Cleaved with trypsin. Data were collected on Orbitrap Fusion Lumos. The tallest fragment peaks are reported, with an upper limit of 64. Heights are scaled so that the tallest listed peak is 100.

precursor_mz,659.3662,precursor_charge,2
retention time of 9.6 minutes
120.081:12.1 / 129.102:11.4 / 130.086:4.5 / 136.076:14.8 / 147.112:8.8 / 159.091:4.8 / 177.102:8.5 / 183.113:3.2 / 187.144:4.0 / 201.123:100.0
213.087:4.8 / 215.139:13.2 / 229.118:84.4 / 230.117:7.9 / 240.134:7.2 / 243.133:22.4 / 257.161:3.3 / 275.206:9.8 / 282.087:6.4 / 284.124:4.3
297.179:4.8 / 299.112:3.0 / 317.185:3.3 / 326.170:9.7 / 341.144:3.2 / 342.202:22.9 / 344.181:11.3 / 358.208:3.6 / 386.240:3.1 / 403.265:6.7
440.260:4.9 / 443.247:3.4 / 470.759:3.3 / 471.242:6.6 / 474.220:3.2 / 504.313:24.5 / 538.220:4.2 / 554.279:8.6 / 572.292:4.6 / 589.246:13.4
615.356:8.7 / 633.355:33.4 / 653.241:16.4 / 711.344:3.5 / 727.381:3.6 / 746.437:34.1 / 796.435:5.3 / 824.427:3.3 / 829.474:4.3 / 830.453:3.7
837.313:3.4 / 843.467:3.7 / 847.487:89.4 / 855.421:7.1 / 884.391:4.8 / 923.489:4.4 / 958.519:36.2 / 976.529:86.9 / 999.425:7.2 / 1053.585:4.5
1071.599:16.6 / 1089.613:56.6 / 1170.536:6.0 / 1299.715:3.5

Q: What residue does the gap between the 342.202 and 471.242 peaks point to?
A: Difference 129.040, in line with glutamate (E) (residue mass 129.043).

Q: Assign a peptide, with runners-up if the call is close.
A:
1. DLLETIETQKK 99%

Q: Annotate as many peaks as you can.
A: y1-H2O+ = 129.102, y1-NH3+ = 130.086, y1+ = 147.112, internal TI-CO = 187.144, a2+ = 201.123, internal TI = 215.139, b2+ = 229.118, internal LE = 243.133, internal QK = 257.161, y2+ = 275.206, y5++ = 317.185, internal LET-H2O = 326.170, b3+ = 342.202, internal LET = 344.181, internal TQK = 358.208, y3-NH3+ = 386.240, y3+ = 403.265, a4+ = 443.247, b4+ = 471.242, y4+ = 504.313, b5-H2O+ = 554.279, b5+ = 572.292, y5+ = 633.355, y6+ = 746.437, y7-H2O+ = 829.474, y7-NH3+ = 830.453, y7+ = 847.487, y8-H2O+ = 958.519, y8+ = 976.529, y9-H2O+ = 1071.599, y9+ = 1089.613

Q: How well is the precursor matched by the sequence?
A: The theoretical m/z is 659.3666, which gives an error of -0.7 ppm.

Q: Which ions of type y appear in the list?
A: y1, y2, y3, y4, y5, y6, y7, y8 and y9.

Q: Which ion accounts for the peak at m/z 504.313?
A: Ion y4+ is the peak at m/z 504.313: the last 4 residues (TQKK), charge 1+.

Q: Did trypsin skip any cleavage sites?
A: The count is 1, after K10.